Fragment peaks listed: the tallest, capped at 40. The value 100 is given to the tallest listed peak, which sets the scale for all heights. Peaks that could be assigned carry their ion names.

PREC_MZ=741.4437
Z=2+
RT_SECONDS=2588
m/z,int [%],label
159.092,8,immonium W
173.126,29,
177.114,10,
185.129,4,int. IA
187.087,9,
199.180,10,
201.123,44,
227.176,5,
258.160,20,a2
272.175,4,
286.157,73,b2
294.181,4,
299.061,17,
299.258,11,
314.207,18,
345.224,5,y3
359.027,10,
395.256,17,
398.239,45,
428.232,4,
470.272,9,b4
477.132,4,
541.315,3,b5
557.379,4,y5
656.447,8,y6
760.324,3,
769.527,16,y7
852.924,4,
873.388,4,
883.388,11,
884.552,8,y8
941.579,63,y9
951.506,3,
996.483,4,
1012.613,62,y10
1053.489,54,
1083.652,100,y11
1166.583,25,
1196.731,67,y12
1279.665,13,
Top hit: VWIAAGDIVLVGLR
Confidence in the match: very strong, 99%
Formula: C70H116N18O17
Theoretical neutral mass: 1480.8766 Da
Intensity explained: 55%

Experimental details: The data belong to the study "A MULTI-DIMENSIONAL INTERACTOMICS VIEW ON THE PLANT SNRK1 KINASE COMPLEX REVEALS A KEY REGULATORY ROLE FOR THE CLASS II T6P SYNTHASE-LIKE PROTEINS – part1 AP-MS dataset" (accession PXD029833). This one is from Arabidopsis thaliana. Digest: trypsin.